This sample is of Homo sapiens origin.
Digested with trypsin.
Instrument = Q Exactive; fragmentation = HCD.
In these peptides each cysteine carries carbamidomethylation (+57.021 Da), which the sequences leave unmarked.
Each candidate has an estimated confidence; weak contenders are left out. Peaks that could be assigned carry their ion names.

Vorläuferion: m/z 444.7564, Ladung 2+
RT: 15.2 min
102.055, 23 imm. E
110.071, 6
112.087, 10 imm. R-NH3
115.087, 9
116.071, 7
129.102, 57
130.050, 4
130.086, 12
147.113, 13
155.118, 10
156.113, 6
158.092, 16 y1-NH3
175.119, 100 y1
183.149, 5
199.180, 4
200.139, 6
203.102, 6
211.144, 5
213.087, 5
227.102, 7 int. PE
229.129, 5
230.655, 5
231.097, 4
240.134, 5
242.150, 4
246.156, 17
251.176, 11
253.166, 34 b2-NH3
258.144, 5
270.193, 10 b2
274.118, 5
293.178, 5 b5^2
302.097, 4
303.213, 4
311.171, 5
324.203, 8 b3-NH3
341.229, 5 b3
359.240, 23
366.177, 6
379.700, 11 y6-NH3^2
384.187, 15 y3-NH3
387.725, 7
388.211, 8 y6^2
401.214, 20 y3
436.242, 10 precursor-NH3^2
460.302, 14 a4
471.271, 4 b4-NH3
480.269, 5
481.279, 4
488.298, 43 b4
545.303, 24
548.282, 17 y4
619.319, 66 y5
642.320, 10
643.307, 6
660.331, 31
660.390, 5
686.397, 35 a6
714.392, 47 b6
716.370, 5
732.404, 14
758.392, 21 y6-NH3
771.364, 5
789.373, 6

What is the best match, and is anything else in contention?
LRAFPER (almost certain)

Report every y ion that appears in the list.
y1, y3, y4, y5 and y6.

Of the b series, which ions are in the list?
b2, b3, b4, b5 and b6.

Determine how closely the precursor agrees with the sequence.
That is an error of +0.6 ppm, since the calculated m/z is 444.7561.